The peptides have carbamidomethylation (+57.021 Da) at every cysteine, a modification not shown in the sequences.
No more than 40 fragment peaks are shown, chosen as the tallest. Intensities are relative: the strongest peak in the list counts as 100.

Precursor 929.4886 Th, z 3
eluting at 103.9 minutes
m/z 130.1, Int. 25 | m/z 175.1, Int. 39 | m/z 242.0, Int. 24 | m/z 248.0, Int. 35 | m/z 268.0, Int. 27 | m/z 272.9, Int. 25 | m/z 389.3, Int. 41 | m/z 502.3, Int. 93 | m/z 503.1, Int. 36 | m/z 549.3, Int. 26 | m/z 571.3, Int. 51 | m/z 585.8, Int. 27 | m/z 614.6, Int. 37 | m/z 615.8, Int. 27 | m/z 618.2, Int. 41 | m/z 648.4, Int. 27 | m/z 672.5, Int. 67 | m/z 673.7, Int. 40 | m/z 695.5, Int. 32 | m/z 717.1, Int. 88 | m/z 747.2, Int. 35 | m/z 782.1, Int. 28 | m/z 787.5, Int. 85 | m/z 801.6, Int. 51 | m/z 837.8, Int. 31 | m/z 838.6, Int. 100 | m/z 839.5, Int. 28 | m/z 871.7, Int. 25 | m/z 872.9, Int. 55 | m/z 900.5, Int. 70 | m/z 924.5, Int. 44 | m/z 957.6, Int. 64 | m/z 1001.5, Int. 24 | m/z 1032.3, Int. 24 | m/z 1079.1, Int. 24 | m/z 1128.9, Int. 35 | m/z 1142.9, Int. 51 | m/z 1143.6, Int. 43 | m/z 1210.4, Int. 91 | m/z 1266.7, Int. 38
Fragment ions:
175.1,y1
389.3,y3
502.3,y4
503.1,y4 iso1
549.3,b10²⁺
571.3,b4
672.5,y6
717.1,b13²⁺
787.5,y7
838.6,b7
839.5,b7 iso1
900.5,y8
1001.5,y19-H2O²⁺
1143.6,b21²⁺
Top hit: LRDWPVAGTTGYDVLNQLDGILVDR [99%]
PTMs: none; Calculated mass: 2785.4399 Da; Matched intensity: 45%; Backbone bonds with an ion: 10 of 24; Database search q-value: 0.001; Residues the ladder does not order: L1-W4, P5-A7, G8-T10, G11-D13, V14-Q17, G20-I21, V23-D24

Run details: The origin of the sample is Methylorubrum extorquens PA1. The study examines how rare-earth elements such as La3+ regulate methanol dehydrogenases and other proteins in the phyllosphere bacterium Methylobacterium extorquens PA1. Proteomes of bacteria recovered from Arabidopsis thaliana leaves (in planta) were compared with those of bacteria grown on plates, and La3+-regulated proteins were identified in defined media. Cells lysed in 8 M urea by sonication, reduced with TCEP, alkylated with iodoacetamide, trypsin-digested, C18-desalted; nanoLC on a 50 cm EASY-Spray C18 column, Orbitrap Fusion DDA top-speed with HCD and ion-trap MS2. Experimental condition: strain: PA1; material: bacterial cells. Protease for the digest: trypsin. For these measurements the instrument was Orbitrap Fusion and fragmentation was done by HCD. Fragment tolerance: 0.5 m/z.